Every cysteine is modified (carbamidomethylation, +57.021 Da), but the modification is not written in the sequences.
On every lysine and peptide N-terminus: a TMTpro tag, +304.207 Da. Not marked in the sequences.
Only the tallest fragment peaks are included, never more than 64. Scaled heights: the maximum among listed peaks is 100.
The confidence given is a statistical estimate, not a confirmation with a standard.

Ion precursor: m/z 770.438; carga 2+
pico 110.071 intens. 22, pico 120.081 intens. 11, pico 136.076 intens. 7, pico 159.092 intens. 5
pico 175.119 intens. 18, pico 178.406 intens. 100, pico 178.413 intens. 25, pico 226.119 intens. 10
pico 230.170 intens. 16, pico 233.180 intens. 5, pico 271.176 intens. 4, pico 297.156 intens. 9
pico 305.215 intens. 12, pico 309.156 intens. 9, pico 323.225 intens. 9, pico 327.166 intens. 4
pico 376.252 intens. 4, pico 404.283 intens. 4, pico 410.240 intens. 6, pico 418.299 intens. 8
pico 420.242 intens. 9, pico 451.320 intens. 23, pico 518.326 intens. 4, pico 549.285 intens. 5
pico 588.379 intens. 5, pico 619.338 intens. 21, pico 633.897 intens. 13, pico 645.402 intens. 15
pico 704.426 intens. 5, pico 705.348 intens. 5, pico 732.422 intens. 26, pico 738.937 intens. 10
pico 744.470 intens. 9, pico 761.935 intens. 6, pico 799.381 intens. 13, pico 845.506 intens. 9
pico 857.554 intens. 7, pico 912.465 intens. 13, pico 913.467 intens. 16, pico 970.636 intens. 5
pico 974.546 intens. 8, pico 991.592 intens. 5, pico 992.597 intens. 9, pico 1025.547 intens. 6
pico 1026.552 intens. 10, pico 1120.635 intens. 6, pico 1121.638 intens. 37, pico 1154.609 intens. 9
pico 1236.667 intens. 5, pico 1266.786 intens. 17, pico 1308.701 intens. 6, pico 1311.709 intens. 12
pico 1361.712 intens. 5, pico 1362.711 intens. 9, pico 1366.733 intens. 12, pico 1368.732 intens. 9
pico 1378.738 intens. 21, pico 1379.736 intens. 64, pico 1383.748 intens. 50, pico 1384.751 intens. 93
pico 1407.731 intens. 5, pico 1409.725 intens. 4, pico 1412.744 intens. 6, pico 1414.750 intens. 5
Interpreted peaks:
| m/z | ion |
|---|---|
| 175.119 | y1 |
| 912.465 | b5 |
| 799.381 | b4 |
| 305.215 | whole tag |
| 420.242 | b1 |
| 136.076 | immonium Y |
| 1120.635 | y9 |
| 1025.547 | b6 |
| 991.592 | y8 |
| 549.285 | b2 |
| 271.176 | y2-17 |
Best match: DESYLLQVLR (prob. 85%)
Modified residues: only the fixed ones
Calculated monoisotopic mass: 1538.8629 Da
Matched intensity: 11%
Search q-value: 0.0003
Source protein: GTPase-activating protein and VPS9 domain-containing protein 1 (GAPVD1, Q14C86)
Taxon: Homo sapiens
Observed mass: 1538.861 Da
Order not shown by the fragments: S3-Y4, Q7-L9

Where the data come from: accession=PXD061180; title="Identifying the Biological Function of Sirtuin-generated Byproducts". The specimen is from Homo sapiens. Recorded for this sample: strain: HCT116; material: cell lysate; extract: soluble fraction after 48-58 °C heat gradient; multiplexed treatments: water control, O-acetyl-ADP-ribose, ADP-ribose, nicotinamide, NAD, AMP (1 mM each). Enzyme: trypsin. MS2 spectra: HCD, acquired on Orbitrap Fusion Lumos.